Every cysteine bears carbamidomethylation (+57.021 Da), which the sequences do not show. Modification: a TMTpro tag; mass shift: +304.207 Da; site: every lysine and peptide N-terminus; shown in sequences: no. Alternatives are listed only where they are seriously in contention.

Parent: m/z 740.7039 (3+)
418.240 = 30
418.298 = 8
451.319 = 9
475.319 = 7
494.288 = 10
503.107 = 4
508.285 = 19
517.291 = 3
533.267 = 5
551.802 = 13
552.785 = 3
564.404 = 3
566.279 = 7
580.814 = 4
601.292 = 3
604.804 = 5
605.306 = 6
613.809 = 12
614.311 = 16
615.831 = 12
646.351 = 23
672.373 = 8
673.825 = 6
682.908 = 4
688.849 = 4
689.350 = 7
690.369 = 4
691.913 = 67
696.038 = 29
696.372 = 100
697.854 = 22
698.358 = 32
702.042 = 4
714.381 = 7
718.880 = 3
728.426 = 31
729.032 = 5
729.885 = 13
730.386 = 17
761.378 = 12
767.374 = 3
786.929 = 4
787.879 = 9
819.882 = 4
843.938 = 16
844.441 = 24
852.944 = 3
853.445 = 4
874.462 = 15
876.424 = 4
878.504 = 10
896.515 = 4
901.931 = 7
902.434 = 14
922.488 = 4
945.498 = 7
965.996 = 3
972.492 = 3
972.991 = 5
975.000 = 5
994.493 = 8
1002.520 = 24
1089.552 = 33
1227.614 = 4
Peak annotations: [(418.240, "y4"), (533.267, "y5 +D"), (646.351, "y6 +L"), (761.378, "y7 +D"), (874.462, "y8 +L"), (945.498, "y9 +A"), (1002.520, "y10 +G"), (1089.552, "y11 +S"), (613.809, "y12^2 +H"), (697.854, "y14^2 +PA"), (418.298, "b1 +L"), (475.319, "b2 +G"), (994.493, "b7"), (566.279, "b8^2 +H"), (673.825, "b11^2 +SGA"), (787.879, "b13^2 +LD"), (901.931, "b15^2 +LD"), (604.804, "y12-H2O^2"), (688.849, "y14-H2O^2"), (728.426, "b5-H3PO4"), (896.515, "b7-H3PO4"), (517.291, "b8-H3PO4^2"), (852.944, "b15-H3PO4^2"), (605.306, "y12-H2O^2 M+1"), (614.311, "y12^2 M+1"), (698.358, "y14^2 M+1"), (853.445, "b15-H3PO4^2 M+1"), (902.434, "b15^2 M+1")]
Potential peptides:
1. LGPSS[+79.9663]PAHSGALDLDGVSR, probable
2. LGPS[+79.9663]SPAHSGALDLDGVSR, unlikely
The peaks do not settle the modification site.
PTMs: phosphorylation on S5 | Formula: C85[13C]7H152N25[15N]2O34P | Theoretical neutral mass: 2219.0908 Da | Error: -0.4 ppm | Matched intensity: 45% | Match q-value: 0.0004 | Protein match: SH3 and PX domain-containing protein 2B (Sh3pxd2b, A2AAY5) | Protein's organism: Mus musculus | Measured neutral mass: 2219.090 Da

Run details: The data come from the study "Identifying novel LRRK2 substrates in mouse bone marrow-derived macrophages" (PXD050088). Sample from Mus musculus. Recorded for this sample: material: bone marrow-derived macrophages. Enzymatic digestion was performed using trypsin. Acquired on Orbitrap Eclipse with CID.